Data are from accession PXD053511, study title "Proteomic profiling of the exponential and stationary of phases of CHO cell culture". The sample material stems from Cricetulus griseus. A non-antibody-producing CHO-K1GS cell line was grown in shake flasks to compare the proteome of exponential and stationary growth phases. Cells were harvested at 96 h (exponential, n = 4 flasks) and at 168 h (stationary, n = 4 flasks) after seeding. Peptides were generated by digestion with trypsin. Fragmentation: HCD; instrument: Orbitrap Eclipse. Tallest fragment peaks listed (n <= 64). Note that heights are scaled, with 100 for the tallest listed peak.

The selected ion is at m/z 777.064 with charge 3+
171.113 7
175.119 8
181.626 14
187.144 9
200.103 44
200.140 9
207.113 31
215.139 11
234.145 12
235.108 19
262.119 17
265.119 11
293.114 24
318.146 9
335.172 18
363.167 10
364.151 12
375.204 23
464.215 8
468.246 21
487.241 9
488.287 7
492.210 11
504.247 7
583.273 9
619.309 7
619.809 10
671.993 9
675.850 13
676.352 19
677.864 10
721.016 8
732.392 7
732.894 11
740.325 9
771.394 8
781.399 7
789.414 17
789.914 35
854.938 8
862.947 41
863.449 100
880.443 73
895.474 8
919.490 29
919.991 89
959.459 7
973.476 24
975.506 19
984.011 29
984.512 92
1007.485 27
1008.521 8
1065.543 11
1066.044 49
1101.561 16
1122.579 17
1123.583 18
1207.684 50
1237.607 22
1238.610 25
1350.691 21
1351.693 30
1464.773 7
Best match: GAAYEIFNIIDNKPSIDSFSK
How sure: high, 99%
Modifications: none
Formula: C106H161N25O34
Calculated monoisotopic mass: 2328.1638 Da
Share of listed intensity explained: 45%
Backbone bonds with an ion: 13 of 20
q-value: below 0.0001
Order not shown by the fragments: G1-A3, N12-K13, P14-I16, S18-F19, S20-K21
Labelled peaks:
m/z 880.44: y_8+
m/z 200.10: b_3+
m/z 862.95: y_15++
m/z 1351.69: y_12+ isotope
m/z 919.49: y_16++
m/z 984.01: y_17++
m/z 1238.61: y_11+ isotope
m/z 375.20: int IFN
m/z 1237.61: y_11+
m/z 468.25: y_4+
m/z 1350.69: y_12+
m/z 975.51: y_17-NH3++
m/z 676.35: y_12++ isotope
m/z 335.17: a_4+
m/z 1123.58: y_10+ isotope
m/z 1122.58: y_10+
m/z 789.41: y_14++
m/z 675.85: y_12++
m/z 234.15: y_2+
m/z 364.15: int AYE
m/z 492.21: b_5+
m/z 732.89: y_13++ isotope
m/z 1065.54: y_18++
m/z 619.81: y_11++ isotope
m/z 363.17: b_4+
m/z 583.27: y_5+
m/z 771.39: precursor-NH3+++
m/z 464.22: a_5+
m/z 488.29: int IFNI
m/z 504.25: int EIFN
m/z 619.31: y_11++
m/z 732.39: y_13++